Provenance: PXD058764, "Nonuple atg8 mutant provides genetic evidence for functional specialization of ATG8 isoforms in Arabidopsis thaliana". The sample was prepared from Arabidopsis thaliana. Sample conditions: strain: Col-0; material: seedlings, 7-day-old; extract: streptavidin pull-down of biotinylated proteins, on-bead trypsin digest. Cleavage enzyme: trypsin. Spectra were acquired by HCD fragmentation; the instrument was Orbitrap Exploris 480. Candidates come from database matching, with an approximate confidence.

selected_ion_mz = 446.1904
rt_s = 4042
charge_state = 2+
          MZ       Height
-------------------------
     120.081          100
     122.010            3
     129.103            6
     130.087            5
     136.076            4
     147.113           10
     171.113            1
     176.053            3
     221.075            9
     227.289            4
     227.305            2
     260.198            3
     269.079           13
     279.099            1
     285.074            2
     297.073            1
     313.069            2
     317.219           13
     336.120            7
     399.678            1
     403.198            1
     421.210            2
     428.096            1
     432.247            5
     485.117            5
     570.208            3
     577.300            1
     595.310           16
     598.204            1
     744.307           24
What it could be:
1. FC[Methylthio]YDGLK, 0.99
Formula: C40H58N8O11S2
Calculated mass: 890.3666 Da
Precursor mass error: -0.4 ppm
Intensity explained: 88%
Backbone bonds with an ion: 6 of 6
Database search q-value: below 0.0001
Neutral mass: 890.366 Da
Stretches of unproven order: none
Labelled peaks:
120.08	immonium F
129.10	y1-H2O
130.09	y1-NH3
136.08	immonium Y
147.11	y1
171.11	GL internal
260.20	y2
269.08	a2
279.10	YD internal
285.07	C[Methylthio]Y-CO internal
297.07	b2
313.07	C[Methylthio]Y internal
317.22	y3
336.12	YDG internal
428.10	C[Methylthio]YD internal
432.25	y4
485.12	C[Methylthio]YDG internal
577.30	y5-H2O
595.31	y5
744.31	y6